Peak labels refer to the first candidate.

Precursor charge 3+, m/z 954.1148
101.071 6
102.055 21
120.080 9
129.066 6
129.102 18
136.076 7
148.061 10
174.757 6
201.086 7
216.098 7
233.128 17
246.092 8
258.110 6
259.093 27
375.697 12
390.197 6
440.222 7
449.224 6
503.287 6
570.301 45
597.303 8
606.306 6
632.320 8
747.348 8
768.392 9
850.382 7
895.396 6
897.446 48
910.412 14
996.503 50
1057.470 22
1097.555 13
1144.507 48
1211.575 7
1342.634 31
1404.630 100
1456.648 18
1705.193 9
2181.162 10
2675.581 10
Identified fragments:
390.197  y3+
503.287  y4+
632.320  y5+
747.348  y6+
910.412  y7+
1057.470  y8+
1144.507  y9+
1404.630  y11+
570.301  b5+
768.392  b7+
897.446  b8+
449.224  b8++
996.503  b9+
1097.555  b10+
606.306  b11++
1342.634  b12+
129.102  y1-H2O+
120.080  b2-NH3++
375.697  b7-H2O++
440.222  b8-H2O++
597.303  b11-H2O++
850.382  b15-NH3++
216.098  internal TN
101.071  imm(Q)
102.055  imm(E)
136.076  imm(Y)
Peptide candidates:
1) RVAQDPTEVTNMNPYSFYDELQDK, strong
Precursor mass error: +7.1 ppm; Explained intensity: 78%; Backbone bonds with an ion: 15 of 23; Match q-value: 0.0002; Protein match: Male fertility factor kl5 (kl-5, Q5LJN5); Residues: 1025-1048; Precursor neutral mass: 2859.323 Da; Stretches of unproven order: R1-D5, P6-T7, P14-Y15, Q22-K24

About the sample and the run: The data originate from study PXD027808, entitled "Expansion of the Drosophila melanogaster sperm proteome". The analysed material came from Drosophila melanogaster. Recorded for this sample: strain: w1118; material: sperm from seminal vesicles; time: 7 days old; medium: cornmeal medium. The digestion used trypsin. The measurements were made on Q Exactive.